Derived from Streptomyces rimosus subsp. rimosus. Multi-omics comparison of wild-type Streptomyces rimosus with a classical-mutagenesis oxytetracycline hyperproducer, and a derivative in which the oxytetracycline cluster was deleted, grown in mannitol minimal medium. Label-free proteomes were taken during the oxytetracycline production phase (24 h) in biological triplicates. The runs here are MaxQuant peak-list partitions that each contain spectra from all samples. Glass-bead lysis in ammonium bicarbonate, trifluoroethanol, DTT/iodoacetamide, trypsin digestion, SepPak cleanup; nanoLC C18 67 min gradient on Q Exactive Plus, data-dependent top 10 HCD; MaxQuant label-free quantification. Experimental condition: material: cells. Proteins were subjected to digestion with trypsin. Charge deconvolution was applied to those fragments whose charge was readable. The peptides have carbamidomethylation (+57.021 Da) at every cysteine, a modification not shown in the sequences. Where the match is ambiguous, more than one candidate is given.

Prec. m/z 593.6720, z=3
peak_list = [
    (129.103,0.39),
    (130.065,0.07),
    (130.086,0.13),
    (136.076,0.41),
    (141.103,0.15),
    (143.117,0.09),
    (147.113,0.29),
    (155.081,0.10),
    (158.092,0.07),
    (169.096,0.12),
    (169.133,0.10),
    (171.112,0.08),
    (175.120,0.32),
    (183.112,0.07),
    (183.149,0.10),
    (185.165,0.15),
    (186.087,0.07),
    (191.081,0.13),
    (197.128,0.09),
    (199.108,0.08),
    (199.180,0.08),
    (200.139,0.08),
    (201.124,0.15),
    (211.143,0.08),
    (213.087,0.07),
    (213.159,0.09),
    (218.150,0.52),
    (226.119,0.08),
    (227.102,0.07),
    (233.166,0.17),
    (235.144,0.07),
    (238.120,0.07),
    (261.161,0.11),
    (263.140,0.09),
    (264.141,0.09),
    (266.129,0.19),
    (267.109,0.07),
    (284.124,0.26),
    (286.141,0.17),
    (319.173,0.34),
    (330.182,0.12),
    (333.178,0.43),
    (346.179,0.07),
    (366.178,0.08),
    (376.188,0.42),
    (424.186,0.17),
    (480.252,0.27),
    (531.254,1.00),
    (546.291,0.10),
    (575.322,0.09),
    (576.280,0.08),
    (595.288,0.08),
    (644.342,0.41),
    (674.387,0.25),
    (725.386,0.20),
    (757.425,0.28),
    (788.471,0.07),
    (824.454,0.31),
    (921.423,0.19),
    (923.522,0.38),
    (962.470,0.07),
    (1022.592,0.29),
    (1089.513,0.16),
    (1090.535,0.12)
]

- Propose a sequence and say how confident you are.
  KLGPDDVVVVLLPDSGR
Reliability: high

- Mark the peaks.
  175.12 = y1, 319.17 = y3, 531.25 = y5, 266.13 = y5^2, 644.34 = y6, 757.43 = y7, 725.39 = b7, 824.45 = b8, 923.52 = b9, 1022.59 = b10, 158.09 = y1-NH3, 141.10 = b3-H2O^2